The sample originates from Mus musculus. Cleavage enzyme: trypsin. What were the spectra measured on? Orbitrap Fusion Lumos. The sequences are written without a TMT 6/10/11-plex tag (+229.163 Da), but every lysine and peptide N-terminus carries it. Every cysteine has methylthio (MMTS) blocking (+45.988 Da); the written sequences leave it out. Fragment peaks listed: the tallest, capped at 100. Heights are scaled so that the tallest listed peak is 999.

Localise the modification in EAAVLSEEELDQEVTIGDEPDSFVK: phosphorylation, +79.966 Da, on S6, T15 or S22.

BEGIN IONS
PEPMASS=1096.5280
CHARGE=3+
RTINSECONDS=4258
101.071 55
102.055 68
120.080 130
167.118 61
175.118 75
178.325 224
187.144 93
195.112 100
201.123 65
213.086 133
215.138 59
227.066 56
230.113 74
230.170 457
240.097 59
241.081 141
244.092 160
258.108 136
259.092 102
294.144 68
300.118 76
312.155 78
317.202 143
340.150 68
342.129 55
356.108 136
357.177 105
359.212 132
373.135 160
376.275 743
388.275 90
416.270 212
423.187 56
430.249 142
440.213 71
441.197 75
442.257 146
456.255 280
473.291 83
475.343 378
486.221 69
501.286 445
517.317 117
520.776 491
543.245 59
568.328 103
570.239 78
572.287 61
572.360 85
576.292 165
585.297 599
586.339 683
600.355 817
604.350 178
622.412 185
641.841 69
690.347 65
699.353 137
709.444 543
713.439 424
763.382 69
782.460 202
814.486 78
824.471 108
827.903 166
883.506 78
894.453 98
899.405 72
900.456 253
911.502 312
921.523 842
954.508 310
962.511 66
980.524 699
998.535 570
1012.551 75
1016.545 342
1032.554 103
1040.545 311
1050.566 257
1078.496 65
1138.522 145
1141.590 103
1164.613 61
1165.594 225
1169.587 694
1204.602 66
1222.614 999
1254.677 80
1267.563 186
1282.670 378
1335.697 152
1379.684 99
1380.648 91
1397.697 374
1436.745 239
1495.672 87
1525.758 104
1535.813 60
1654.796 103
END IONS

When tested against b8 at 1138.522, b9 at 1267.563 and y11 at 1436.745, the placement at S6 holds and the placement at T15 does not. The evidence from y4 at 709.444, y6 at 921.523 and y9 at 1222.614 fits S6 and not S22. The location is S6: EAAVLS[+79.9663]EEELDQEVTIGDEPDSFVK.

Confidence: near certain
Annotation:
101.071 → imm(Q)
102.055 → imm(E)
120.080 → imm(F)
187.144 → int. TI-CO
201.123 → int. VT
213.086 → int. PD
215.138 → int. TI
230.113 → int. QE-CO
230.170 → tag ion
240.097 → int. QE-H2O
241.081 → int. EE-H2O
244.092 → int. DQ
258.108 → int. QE
259.092 → int. EE
300.118 → int. PDS
342.129 → int. DEP
357.177 → int. LDQ
359.212 → b1
373.135 → int. DQE
376.275 → y1
430.249 → b2
473.291 → a3
475.343 → y2
486.221 → int. ELDQ
501.286 → b3
572.360 → a4
600.355 → b4
622.412 → y3
709.444 → y4
713.439 → b5
782.460 → b6-H3PO4
824.471 → y5
911.502 → b7-H3PO4
921.523 → y6
1032.554 → y7-H2O
1040.545 → b8-H3PO4
1050.566 → y7
1138.522 → b8
1165.594 → y8
1169.587 → b9-H3PO4
1222.614 → y9
1267.563 → b9
1282.670 → b10-H3PO4
1335.697 → y10
1380.648 → b10
1397.697 → b11-H3PO4
1436.745 → y11
1495.672 → b11
1525.758 → b12-H3PO4
1535.813 → y12
1654.796 → b13-H3PO4